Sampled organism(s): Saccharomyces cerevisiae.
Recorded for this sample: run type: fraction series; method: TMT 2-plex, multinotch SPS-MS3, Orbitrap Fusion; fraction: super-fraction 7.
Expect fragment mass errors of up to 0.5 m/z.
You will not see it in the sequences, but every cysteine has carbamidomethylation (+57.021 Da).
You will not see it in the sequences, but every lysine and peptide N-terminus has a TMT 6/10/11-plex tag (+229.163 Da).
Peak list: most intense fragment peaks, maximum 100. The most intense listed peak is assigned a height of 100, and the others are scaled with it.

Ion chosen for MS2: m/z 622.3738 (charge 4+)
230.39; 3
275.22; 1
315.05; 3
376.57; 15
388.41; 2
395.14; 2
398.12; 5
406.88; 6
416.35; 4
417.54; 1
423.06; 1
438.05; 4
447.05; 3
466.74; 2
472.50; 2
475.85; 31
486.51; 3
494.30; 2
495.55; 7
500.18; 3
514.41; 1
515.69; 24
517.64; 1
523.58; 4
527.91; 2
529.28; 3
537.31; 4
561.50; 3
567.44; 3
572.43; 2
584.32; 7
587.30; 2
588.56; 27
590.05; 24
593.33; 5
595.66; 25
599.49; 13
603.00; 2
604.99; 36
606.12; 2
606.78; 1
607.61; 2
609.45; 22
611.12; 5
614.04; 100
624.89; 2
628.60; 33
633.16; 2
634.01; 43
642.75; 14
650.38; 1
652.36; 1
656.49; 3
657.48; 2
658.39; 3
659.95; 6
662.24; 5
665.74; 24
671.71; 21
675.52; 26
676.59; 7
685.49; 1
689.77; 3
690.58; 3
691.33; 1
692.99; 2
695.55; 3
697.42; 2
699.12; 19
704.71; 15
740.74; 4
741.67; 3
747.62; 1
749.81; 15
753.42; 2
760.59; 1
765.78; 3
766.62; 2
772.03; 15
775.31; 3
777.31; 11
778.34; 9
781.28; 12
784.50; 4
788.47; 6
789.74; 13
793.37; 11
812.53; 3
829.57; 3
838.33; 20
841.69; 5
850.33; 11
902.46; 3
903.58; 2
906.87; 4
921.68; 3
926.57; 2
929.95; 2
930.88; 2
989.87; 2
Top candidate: SVVLCNSTIKNHSLVK
Probability correct: 0.99
Close rivals: none
PTMs: only the fixed ones
Chemical formula: C101[13C]12H195N26[15N]3O30S
Precursor error: +0.1 ppm
Matched intensity: 46%
From protein: Mannose-1-phosphate guanyltransferase (PSA1, P41940)
Identified fragments:
376.57	y(1)+
416.35	b(2)+
417.54	b(2)+ iso1
515.69	b(3)+
588.56	y(3)+
604.99	b(12)+++
628.60	b(4)+
634.01	b(13)+++
642.75	y(7)++
671.71	b(14)+++
675.52	y(4)+
676.59	y(4)+ iso1
699.12	y(8)++
704.71	b(15)+++
749.81	y(9)++
772.03	b(10)-H2O++
781.28	b(10)++
788.47	b(5)+
793.37	y(10)++
812.53	y(5)+
838.33	b(11)++
850.33	y(11)++
906.87	b(12)++
926.57	y(6)+
989.87	b(7)+